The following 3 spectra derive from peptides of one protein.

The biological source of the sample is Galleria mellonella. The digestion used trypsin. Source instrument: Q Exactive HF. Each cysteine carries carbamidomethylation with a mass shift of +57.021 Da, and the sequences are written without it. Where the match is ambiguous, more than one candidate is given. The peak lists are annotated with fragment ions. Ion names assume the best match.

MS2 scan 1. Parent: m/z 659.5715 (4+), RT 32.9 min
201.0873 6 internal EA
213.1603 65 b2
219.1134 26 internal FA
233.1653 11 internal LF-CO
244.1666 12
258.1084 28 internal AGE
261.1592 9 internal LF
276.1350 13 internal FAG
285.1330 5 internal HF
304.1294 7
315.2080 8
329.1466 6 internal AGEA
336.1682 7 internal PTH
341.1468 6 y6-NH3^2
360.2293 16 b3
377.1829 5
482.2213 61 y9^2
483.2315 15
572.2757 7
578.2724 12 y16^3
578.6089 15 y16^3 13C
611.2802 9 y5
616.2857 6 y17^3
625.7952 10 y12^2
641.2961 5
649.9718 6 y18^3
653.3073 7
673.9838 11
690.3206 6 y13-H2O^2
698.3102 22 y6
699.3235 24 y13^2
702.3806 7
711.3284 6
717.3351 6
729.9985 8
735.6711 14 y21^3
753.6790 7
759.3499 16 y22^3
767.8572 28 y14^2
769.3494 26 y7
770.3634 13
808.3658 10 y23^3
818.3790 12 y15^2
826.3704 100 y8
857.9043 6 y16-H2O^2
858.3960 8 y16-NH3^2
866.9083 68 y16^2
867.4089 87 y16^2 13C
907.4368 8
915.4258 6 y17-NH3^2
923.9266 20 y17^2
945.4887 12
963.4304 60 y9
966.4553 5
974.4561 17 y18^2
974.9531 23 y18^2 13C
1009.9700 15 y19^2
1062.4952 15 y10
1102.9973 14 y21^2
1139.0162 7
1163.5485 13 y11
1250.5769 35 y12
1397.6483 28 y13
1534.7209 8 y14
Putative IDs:
- VLFAGEATNPTHFSTVHGASESGYR - 99%

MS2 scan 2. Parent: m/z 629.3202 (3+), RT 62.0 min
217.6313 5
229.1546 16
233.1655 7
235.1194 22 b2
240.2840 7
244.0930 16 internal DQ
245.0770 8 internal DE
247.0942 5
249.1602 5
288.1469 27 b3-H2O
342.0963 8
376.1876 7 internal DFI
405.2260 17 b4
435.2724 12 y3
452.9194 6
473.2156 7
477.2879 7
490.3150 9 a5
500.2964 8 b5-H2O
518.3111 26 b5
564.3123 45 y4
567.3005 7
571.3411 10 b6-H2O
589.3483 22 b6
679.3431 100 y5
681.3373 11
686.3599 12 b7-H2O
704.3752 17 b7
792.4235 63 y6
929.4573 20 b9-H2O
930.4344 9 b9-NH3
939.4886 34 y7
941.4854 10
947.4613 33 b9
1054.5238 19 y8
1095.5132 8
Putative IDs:
- HPAVLADQDFIDEFLR - 99%

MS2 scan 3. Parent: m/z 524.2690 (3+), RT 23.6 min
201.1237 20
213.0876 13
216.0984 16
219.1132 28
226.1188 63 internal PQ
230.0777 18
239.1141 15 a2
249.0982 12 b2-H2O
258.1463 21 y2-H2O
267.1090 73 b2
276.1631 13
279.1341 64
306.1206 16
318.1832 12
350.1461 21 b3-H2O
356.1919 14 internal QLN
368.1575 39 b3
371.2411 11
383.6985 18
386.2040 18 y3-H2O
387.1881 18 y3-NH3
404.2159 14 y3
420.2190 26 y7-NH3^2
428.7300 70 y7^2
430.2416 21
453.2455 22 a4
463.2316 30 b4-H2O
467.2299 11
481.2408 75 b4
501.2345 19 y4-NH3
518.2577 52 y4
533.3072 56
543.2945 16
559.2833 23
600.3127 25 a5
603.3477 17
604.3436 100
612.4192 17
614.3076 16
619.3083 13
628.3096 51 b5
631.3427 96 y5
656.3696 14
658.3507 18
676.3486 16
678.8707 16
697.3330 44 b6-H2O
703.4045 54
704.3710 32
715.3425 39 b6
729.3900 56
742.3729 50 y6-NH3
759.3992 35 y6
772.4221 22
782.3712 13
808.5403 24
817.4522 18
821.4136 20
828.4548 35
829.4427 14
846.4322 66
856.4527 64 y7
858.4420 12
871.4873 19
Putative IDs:
- HETLFSPQLNQEK - 99%

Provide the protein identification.
Possible lysine-specific histone demethylase 1-like (LOC113513793, A0ABM3MA76).

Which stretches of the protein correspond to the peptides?
HPAVLADQDFIDEFLR (170-185), HETLFSPQLNQEK (294-306), VLFAGEATNPTHFSTVHGASESGYR (460-484).

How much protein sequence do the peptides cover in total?
54 of the 493 residues, or 11%.